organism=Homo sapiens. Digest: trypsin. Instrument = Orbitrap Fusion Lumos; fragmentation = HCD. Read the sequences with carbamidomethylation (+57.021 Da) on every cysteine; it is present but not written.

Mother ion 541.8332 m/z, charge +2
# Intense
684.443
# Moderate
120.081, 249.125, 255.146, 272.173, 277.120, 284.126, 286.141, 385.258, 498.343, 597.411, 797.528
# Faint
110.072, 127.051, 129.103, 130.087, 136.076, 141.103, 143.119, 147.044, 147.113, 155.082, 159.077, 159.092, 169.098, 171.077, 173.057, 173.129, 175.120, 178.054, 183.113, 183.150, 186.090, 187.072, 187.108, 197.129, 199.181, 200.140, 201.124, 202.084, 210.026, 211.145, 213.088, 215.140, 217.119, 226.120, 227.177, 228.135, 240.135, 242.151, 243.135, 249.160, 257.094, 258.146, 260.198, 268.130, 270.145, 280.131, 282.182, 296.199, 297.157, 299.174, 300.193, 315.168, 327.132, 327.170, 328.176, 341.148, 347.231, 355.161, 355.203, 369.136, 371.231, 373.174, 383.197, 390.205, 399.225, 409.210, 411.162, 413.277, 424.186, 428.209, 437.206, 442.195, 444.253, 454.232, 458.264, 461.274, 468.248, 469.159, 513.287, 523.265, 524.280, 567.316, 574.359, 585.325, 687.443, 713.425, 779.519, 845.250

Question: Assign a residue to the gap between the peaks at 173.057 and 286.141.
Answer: The residue matching the gap of 113.084 is leucine or isoleucine (L/I), residue mass 113.084.

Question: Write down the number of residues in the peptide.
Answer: Peptide length = 10 residues.

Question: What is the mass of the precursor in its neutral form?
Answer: 1081.652 Da, where the mass equals 2 times (m/z − 1.00728).

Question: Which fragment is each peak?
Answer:
ion	m/z
internal SV-H2O	169.098
b2	173.057
internal LS-CO	173.129
y1	175.120
internal LS-H2O	183.113
internal IP-CO	183.150
internal SV	187.108
internal IL-CO	199.181
internal LS	201.124
internal IP	211.145
internal IL	227.177
y2-NH3	255.146
a3	258.146
b3-H2O	268.130
y2	272.173
internal LSV-H2O	282.182
b3	286.141
internal LSV	300.193
a4	371.231
y3	385.258
b4	399.225
internal ILSV	413.277
b5-H2O	468.248
y4	498.343
b6-H2O	567.316
b6	585.325
y5	597.411
y6	684.443
y7-H2O	779.519
y7	797.528

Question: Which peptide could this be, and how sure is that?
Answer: GDILSVIIPR (almost certain, 99%)

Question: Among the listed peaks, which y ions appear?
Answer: y1, y2, y3, y4, y5, y6 and y7.